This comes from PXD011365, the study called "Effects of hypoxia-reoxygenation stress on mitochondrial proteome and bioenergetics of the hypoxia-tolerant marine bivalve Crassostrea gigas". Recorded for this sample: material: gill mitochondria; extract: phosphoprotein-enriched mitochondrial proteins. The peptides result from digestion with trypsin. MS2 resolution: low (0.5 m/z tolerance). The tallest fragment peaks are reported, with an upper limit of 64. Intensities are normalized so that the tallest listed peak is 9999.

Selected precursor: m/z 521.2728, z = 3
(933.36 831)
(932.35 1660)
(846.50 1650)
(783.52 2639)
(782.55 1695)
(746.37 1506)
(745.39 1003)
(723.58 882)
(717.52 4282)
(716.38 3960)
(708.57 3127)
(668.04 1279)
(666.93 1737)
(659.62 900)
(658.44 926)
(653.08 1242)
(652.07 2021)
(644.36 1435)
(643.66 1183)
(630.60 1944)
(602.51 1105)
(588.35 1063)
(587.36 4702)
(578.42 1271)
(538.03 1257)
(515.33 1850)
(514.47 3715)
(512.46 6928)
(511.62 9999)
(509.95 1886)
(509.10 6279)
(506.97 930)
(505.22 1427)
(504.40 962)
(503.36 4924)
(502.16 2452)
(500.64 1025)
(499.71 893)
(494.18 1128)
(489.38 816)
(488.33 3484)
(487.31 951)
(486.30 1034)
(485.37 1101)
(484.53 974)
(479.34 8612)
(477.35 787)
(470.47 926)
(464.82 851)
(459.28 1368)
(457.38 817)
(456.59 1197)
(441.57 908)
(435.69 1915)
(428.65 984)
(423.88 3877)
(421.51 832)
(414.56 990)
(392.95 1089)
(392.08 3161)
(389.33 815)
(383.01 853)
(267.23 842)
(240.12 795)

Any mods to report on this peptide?
No, none.

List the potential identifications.
SRDEVESEKILEK (99%)

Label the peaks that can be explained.
389.33 is y3 +LEK, 630.60 is y5 +KI, 846.50 is y7 +SE, 423.88 is y7 2+, 538.03 is y9 2+ +VE, 602.51 is y10 2+ +E, 716.38 is b6, 932.35 is b8 +SE, 392.08 is b10 3+ +KI, 708.57 is b12 2+ +LE, 485.37 is y4-NH3, 488.33 is b4 or y8 2+, 587.36 is b5 or b10 2+, 933.36 is b8 isotope